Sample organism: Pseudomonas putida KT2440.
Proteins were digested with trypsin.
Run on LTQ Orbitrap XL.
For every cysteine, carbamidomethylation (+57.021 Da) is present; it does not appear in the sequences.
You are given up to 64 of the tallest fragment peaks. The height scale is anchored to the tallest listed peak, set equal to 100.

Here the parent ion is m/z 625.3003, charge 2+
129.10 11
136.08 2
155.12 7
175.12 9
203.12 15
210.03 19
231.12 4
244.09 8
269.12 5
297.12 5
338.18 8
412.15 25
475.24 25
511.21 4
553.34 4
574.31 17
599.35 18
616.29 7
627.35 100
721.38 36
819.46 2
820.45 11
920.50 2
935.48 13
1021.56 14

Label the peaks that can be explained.
* 721.38 = y5
* 412.15 = b5-18
* 475.24 = y3
* 574.31 = y4
* 935.48 = y7
* 820.45 = y6
* 175.12 = y1
* 338.18 = y2
* 244.09 = b3
* 616.29 = parent-18(2+)
* 297.12 = b4-18
* 511.21 = b6-18
* 136.08 = immonium Y

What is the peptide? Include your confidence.
- EGGADVFVHYR, high